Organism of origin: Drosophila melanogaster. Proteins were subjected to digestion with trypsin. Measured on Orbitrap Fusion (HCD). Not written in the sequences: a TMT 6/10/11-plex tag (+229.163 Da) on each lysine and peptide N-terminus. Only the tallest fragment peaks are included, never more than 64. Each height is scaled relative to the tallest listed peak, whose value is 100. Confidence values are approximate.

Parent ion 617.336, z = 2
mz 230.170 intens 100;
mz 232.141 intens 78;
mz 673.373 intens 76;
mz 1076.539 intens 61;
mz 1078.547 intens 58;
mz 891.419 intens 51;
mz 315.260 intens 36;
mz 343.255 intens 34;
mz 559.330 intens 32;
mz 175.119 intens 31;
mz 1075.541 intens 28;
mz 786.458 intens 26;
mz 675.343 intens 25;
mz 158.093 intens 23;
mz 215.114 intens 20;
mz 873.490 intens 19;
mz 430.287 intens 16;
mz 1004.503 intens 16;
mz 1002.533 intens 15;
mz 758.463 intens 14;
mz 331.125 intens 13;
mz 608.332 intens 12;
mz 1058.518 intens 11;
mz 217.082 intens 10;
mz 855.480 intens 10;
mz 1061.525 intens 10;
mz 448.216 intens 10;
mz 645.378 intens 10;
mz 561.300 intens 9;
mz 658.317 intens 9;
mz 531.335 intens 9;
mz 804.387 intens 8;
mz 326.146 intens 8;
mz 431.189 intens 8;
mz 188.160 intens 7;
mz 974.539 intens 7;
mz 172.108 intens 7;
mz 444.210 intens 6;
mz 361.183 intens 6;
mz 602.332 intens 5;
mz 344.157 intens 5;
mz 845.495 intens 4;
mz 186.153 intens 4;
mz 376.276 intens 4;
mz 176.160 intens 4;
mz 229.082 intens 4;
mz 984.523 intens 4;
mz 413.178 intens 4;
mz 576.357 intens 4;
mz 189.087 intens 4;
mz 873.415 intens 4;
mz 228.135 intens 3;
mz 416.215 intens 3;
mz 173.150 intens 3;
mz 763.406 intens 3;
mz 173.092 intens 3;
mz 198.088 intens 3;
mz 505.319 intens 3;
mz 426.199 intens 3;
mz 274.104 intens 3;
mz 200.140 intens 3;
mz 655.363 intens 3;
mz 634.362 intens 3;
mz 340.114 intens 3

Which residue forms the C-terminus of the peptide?
R, arginine.

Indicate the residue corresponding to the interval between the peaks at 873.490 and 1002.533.
They sit 129.043 apart, and that matches glutamate (E) (residue mass 129.043).

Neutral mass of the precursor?
Computed: 1232.657 Da. Method: (m/z − 1.00728) × 2.

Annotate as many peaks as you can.
175.119 y1 +R | 232.141 y2 +G | 361.183 y3 +E | 448.216 y4 +S | 561.300 y5 +L | 675.343 y6 +N | 804.387 y7 +E | 891.419 y8 +S | 343.255 b1 +I | 430.287 b2 +S | 559.330 b3 +E | 673.373 b4 +N | 786.458 b5 +L | 873.490 b6 +S | 1002.533 b7 +E | 158.093 y1-17 | 215.114 y2-17 | 344.157 y3-17 | 431.189 y4-17 | 658.317 y6-17 | 873.415 y8-18 | 655.363 b4-18 | 855.480 b6-18 | 984.523 b7-18 | 315.260 a1 | 531.335 a3 | 645.378 a4 | 758.463 a5 | 845.495 a6 | 974.539 a7 | 608.332 p-18^2+ | 189.087 SE-28 internal | 200.140 NL-28 internal | 217.082 SE internal | 228.135 NL internal | 274.104 SEG internal | 331.125 SEN internal | 444.210 SENL internal | 230.170 tag ion

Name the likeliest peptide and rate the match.
ISENLSEGR (high)

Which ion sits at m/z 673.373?
The annotation at m/z 673.373 is b4, which stands for the first 4 residues (ISEN), charge 1+.

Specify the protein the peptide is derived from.
Actin-related protein 3 (Arp3, P32392), residues 349 to 357.

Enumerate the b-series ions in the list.
b1, b2, b3, b4, b5, b6 and b7.